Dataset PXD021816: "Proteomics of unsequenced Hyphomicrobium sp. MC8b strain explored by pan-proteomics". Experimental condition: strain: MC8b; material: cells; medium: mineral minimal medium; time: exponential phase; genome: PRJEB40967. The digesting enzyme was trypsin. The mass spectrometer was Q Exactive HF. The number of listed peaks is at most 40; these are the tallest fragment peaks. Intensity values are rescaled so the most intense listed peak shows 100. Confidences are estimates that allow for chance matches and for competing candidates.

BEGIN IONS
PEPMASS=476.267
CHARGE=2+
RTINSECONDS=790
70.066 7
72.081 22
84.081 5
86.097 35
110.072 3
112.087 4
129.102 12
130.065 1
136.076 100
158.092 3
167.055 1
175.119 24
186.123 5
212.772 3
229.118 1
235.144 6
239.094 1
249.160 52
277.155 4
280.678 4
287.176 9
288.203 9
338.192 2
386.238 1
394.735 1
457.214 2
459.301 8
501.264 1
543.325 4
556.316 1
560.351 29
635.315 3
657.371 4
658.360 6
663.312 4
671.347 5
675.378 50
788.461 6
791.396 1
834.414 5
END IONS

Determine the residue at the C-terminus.
R, arginine.

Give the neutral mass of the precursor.
The expression (m/z − 1.00728) × 2 evaluates to 950.519 Da.

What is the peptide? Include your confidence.
YIDTGKVR (prob. 99%)

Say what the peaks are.
| m/z | ion |
|---|---|
| 136.076 | immonium Y |
| 249.160 | a2 |
| 675.378 | y6 |
| 86.097 | immonium L/I |
| 560.351 | y5 |
| 175.119 | y1 |
| 72.081 | immonium V |
| 459.301 | y4 |
| 788.461 | y7 |
| 84.081 | immonium K-NH3 |
| 186.123 | GK internal |
| 112.087 | immonium R-NH3 |
| 280.678 | y5 2+ |
| 543.325 | y5-NH3 |
| 277.155 | b2 |
| 657.371 | y6-H2O |
| 158.092 | y1-NH3 |
| 338.192 | y6 2+ |
| 394.735 | y7 2+ |
| 386.238 | TGKV internal |
| 229.118 | ID internal |

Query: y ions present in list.
y1, y4, y5, y6 and y7.

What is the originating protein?
Protein-disulfide isomerase (SAMN04488557_2858, A0A1I7NQH5, Hyphomicrobium facile), residues 99 to 106; the same sequence is also encoded elsewhere (other genes: 1).

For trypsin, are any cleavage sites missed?
1, namely after K6.